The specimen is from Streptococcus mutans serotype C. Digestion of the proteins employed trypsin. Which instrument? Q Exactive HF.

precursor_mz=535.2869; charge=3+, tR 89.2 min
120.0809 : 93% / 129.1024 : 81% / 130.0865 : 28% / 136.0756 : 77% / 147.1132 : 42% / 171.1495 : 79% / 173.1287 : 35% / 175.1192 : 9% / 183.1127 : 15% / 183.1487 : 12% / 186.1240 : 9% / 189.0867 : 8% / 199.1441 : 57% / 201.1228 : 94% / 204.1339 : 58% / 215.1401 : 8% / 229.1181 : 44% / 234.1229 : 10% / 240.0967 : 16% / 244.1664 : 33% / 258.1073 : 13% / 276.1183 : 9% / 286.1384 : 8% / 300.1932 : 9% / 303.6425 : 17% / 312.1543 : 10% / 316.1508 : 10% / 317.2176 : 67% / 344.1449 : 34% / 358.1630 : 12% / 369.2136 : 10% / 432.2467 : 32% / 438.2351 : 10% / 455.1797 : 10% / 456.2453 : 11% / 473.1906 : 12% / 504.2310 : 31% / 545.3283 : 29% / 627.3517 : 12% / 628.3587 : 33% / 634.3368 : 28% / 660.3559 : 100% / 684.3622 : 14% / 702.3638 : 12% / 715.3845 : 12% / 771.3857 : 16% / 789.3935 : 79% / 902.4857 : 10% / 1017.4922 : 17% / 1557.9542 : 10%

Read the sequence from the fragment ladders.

Taking the precursor at m/z 535.2869 with its charge of 3+, we get a neutral mass of 1602.839 Da.

We read the y series from the C-terminus, starting from water plus a proton (19.018):
y1 147.1132: +128.0954 = K
y2 204.1339: +57.0207 = G
y3 317.2176: +113.0837 = L/I
y4 432.2467: +115.0291 = D
y5 545.3283: +113.0816 = L/I
y6 660.3559: +115.0276 = D
y7 789.3935: +129.0376 = E
y8 902.4857: +113.0922 = L/I
Last y -> MH+ (whole peptide): 701.36 = an unresolved gap

The b series goes from the N-terminus, and its starting value is a proton (1.007):
b2 199.1441: +198.1368 = tentatively V + V
b3 300.1932: +101.0491 = T
b 702.3638: +402.1706 = an unresolved gap

Result: (198.1368 Da)T(402.1706 Da)LEDLDLGK, incomplete where a mass is shown. Any L could be I.

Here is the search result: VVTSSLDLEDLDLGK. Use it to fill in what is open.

Gap 198.1368 -> VV (198.137)
Gap 402.1706 -> SSLD (402.175)
Peptide mass: 1602.835 Da (calculated).

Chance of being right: 99%
Labelled peaks: 147.1132: y1, 204.1339: y2, 317.2176: y3, 432.2467: y4, 545.3283: y5, 660.3559: y6, 789.3935: y7, 902.4857: y8, 1017.4922: y9, 199.1441: b2, 300.1932: b3, 702.3638: b7, 129.1024: y1-H2O, 130.0865: y1-NH3, 186.1240: y2-H2O, 771.3857: y7-H2O, 369.2136: b4-H2O, 456.2453: b5-H2O, 684.3622: b7-H2O, 171.1495: a2, 173.1287: int(VT-CO), 183.1127: int(VT-H2O), 189.0867: int(TS), 201.1228: int(VT), 229.1181: int(LD), 258.1073: int(TSS-H2O), 276.1183: int(TSS), 286.1384: int(DLG), 316.1508: int(SLD), 344.1449: int(DLD), 358.1630: int(DLE), 473.1906: int(DLED)